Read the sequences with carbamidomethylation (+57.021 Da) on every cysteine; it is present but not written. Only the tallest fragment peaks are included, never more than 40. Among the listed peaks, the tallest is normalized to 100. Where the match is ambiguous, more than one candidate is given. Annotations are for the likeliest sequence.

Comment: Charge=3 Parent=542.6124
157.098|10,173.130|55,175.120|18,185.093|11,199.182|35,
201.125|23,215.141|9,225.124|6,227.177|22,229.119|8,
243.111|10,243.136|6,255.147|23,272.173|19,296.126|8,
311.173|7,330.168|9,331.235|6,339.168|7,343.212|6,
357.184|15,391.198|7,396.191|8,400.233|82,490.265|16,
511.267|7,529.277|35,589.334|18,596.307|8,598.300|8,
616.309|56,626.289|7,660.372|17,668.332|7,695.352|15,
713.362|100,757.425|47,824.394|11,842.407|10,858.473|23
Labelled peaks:
| m/z | ion |
|---|---|
| 713.362 | y7 |
| 400.233 | y4 |
| 616.309 | y6 |
| 173.130 | a2 |
| 529.277 | y5 |
| 201.125 | b2 |
| 255.147 | y2-NH3 |
| 272.173 | y2 |
| 175.120 | y1 |
| 695.352 | y7-H2O |
| 357.184 | y7(2+) |
| 185.093 | PS internal |
| 824.394 | y8-H2O |
| 243.111 | NGA internal |
| 157.098 | PS-CO internal |
| 842.407 | y8 |
| 330.168 | b3 |
| 215.141 | LE-CO internal |
| 598.300 | y6-H2O |
| 596.307 | b6-H2O |
| 229.119 | VE internal |
| 511.267 | y5-H2O |
| 668.332 | b7-NH3 |
| 243.136 | LE internal |
| 343.212 | y3 |
| 225.124 | LE-H2O internal |
Assignment: SLELNGAVEPSEGAPR
Match probability: 99%
Modified residues: none
Molecular formula: C68H112N20O26
Calculated mass: 1624.8057 Da
Explained intensity: 71%
Backbone bonds with an ion: 10 of 15
Protein: Striatin-4 (STRN4, Q9NRL3)
Position in protein: 206-221
Measured neutral mass: 1624.815 Da
Stretches of unproven order: S1-L2, L4-V8

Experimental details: Sampled organism(s): Homo sapiens. Protease: trypsin. Ion dissociation was performed by HCD.